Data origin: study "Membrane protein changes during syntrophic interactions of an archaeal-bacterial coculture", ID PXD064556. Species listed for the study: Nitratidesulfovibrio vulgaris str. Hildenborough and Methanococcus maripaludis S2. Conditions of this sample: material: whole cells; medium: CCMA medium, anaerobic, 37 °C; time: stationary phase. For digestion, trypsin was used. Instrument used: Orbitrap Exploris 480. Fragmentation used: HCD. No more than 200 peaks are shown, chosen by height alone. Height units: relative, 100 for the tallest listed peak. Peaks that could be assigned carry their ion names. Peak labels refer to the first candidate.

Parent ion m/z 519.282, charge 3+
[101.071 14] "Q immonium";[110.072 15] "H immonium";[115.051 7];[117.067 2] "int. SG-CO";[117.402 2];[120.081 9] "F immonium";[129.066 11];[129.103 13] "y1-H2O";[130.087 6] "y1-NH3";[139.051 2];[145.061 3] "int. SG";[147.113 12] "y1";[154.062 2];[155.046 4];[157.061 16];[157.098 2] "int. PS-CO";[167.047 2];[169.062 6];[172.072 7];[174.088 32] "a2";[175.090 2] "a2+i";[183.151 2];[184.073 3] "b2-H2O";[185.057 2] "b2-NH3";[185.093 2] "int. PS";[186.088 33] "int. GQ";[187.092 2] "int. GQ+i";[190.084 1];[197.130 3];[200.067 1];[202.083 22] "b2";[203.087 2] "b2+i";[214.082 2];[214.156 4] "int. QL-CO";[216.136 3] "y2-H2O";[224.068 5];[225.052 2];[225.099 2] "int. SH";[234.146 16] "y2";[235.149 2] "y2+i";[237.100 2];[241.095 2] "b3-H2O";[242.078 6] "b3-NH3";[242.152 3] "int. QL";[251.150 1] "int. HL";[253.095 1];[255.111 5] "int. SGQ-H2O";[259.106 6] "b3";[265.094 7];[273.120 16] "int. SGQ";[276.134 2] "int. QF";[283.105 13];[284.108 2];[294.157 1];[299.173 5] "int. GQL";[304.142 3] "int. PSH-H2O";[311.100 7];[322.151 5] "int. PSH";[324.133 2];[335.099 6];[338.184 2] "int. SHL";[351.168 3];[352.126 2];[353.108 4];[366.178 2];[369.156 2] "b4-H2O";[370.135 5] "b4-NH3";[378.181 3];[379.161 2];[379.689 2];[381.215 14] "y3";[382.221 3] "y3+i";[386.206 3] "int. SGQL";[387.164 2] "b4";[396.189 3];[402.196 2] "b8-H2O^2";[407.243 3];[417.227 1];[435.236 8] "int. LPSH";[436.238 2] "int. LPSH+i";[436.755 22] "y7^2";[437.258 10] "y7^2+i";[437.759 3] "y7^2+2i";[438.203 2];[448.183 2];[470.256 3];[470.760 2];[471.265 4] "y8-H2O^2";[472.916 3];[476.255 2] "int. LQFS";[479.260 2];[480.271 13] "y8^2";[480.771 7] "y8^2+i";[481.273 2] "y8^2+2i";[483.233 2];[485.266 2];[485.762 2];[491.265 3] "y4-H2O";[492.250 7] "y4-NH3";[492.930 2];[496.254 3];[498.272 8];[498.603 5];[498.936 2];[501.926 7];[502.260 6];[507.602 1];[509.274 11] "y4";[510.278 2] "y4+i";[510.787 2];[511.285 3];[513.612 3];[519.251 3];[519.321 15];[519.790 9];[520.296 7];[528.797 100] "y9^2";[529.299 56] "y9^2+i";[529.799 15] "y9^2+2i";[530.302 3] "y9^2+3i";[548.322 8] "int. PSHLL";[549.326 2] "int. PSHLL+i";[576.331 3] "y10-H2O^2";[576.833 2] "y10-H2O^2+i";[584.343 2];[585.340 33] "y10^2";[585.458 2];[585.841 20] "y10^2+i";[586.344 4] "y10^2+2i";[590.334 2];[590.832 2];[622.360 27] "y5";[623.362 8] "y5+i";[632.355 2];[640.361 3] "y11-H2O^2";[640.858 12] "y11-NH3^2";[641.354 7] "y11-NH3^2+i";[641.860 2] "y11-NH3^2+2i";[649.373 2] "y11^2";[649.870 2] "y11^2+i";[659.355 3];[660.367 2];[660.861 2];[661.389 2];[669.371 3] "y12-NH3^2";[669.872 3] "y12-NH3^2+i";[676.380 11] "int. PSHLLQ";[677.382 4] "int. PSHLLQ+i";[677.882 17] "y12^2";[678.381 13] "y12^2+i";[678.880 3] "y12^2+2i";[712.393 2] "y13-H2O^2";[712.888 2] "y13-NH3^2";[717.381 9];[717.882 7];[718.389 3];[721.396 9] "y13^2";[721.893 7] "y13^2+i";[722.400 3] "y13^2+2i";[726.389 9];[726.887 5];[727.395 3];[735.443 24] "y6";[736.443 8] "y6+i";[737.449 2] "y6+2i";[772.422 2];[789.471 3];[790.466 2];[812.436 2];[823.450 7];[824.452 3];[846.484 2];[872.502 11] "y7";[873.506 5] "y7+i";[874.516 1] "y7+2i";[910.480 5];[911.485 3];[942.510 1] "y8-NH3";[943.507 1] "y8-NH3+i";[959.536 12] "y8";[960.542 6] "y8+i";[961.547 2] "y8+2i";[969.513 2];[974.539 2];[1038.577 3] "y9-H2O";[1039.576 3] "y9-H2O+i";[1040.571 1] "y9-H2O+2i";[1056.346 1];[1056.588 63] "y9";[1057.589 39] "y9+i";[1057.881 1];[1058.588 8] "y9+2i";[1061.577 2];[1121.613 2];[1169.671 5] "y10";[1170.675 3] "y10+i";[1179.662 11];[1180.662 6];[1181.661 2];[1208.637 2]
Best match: NSGQLPSHLLQFSK (prob. 99%)
Modifications: none; Monoisotopic mass: 1554.8154 Da; Bonds covered: 13 of 13; From protein: Pre-heme d1 synthase (DVU_0857, Q72DS2); Neutral mass: 1554.824 Da